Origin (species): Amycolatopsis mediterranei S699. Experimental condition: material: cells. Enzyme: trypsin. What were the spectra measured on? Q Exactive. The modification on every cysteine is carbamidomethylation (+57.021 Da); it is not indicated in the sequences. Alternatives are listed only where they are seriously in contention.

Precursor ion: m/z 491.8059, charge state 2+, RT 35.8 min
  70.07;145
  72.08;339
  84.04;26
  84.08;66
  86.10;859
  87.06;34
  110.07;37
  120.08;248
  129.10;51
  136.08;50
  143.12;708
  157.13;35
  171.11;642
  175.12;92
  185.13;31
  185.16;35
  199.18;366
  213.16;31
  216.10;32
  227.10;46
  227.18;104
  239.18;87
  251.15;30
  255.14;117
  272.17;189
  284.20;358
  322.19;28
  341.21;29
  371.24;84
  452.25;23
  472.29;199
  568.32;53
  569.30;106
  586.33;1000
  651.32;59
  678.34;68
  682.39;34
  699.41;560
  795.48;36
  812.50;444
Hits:
1. AVLINTVPR, confident
Calculated monoisotopic mass: 981.5971 Da | Mass error: +0.1 ppm | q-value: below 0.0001
Identified fragments:
  586.33 y5
  86.10 L/I immonium
  143.12 a2
  171.11 b2
  699.41 y6
  812.50 y7
  199.18 int. LI-CO
  284.20 b3
  72.08 V immonium
  472.29 y4
  272.17 y2
  70.07 P immonium
  255.14 y2-NH3
  569.30 y5-NH3
  227.18 int. LI
  175.12 y1
  371.24 y3
  568.32 y5-H2O
  795.48 y7-NH3
  185.16 int. VL-CO
  682.39 y6-NH3
  87.06 N immonium
  216.10 int. NT
  213.16 int. VL